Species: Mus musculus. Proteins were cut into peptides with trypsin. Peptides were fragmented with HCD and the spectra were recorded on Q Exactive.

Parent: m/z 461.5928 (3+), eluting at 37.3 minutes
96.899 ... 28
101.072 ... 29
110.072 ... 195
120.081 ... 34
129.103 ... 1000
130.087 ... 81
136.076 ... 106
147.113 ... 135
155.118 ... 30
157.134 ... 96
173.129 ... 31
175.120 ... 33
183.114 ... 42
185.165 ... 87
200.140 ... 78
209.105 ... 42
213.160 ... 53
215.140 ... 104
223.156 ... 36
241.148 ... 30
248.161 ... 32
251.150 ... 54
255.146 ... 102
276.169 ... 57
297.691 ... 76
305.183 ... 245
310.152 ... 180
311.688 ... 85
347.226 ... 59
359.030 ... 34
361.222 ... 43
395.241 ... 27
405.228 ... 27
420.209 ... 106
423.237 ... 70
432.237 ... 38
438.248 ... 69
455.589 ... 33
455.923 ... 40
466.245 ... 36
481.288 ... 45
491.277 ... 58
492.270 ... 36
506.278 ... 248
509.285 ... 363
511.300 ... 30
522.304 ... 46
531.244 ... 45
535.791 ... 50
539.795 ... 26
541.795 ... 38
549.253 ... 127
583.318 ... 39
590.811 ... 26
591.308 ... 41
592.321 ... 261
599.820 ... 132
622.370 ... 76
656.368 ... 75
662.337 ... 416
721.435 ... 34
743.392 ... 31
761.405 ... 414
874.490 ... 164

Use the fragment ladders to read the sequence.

Given a precursor m/z of 461.5928 and a charge of 3+, the neutral mass equals 1381.757 Da.

With water plus a proton (19.018) as the starting point, the y ladder from the C-terminus reads:
y1 147.113: +128.095 = K
y2 248.161: +101.048 = T
y3 305.183: +57.022 = G
y4 420.209: +115.026 = D
y5 549.253: +129.044 = E
y6 662.337: +113.084 = L/I
y7 761.405: +99.068 = V
y8 874.490: +113.085 = L/I
From the final y ion to the full peptide (MH+): 508.27 = residues not identified by this step

b ladder (N-terminus first), start = proton (1.007):
b2 200.140: +199.133 = tentatively A + K, order unknown
b 509.285: +309.145 = residues not identified by this step
b 622.370: +113.085 = L/I
b 721.435: +99.065 = V

The steps fix <199.133><309.145>LVLEDGTK, where a mass stands for residues that they leave open. L = Leu or Ile.

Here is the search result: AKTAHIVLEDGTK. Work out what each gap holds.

AK accounts for the 199.133 gap (calc. 199.132).
TAH accounts for the 309.145 gap (calc. 309.144).
Its calculated mass is 1381.757 Da, and the precursor gives 1381.757.

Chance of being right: 99%
Labelled peaks:
| m/z | ion |
|---|---|
| 147.11 | y1 |
| 248.16 | y2 |
| 305.18 | y3 |
| 420.21 | y4 |
| 549.25 | y5 |
| 662.34 | y6 |
| 761.41 | y7 |
| 874.49 | y8 |
| 506.28 | y9^2+ |
| 541.80 | y10^2+ |
| 592.32 | y11^2+ |
| 656.37 | y12^2+ |
| 200.14 | b2 |
| 509.29 | b5 |
| 255.15 | b5^2+ |
| 622.37 | b6 |
| 311.69 | b6^2+ |
| 721.44 | b7 |
| 361.22 | b7^2+ |
| 539.80 | b10^2+ |
| 129.10 | y1-H2O |
| 130.09 | y1-NH3 |
| 531.24 | y5-H2O |
| 743.39 | y7-H2O |
| 583.32 | y11-H2O^2+ |
| 183.11 | b2-NH3 |
| 491.28 | b5-H2O |
| 481.29 | a5 |
| 455.59 | prec-H2O^3+ |
| 455.92 | prec-NH3^3+ |
| 185.17 | internal-IV-CO |
| 209.11 | internal-AH |
| 213.16 | internal-IV |
| 223.16 | internal-HI-CO |
| 251.15 | internal-HI |
| 310.15 | internal-TAH |
| 423.24 | internal-TAHI |
| 438.25 | internal-KTAH |
| 110.07 | imm. H |